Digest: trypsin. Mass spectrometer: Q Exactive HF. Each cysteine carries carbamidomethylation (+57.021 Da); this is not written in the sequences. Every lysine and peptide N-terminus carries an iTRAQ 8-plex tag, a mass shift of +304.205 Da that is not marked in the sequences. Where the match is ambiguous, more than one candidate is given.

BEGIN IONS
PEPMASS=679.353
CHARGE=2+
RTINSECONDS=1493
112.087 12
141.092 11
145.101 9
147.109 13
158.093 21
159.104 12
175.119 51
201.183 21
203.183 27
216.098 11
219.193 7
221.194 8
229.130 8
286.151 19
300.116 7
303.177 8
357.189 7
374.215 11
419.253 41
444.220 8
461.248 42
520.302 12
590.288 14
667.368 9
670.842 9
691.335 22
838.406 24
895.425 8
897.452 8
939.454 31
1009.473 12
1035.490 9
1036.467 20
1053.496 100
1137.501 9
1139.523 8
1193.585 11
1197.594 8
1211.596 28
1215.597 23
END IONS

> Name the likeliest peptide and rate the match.
NTFTESAGAR, near certain

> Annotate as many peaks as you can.
y1 175.119; y5 461.248; b1 419.253; y9 939.454; y8 838.406; y7 691.335; y1-NH3 158.093; y3-NH3 286.151; y6 590.288; b2 520.302; imm. R-NH3 112.087; y4 374.215; internal SAG 216.098; b3 667.368; precursor-NH3++ 670.842; b5 897.452; y5-NH3 444.220; y3 303.177; y2-NH3 229.130; y4-NH3 357.189

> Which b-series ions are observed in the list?
b1, b2, b3 and b5.

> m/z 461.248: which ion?
That peak, m/z 461.248, is y5: the last 5 residues (SAGAR), charge 1+.

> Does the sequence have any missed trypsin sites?
Count: 0.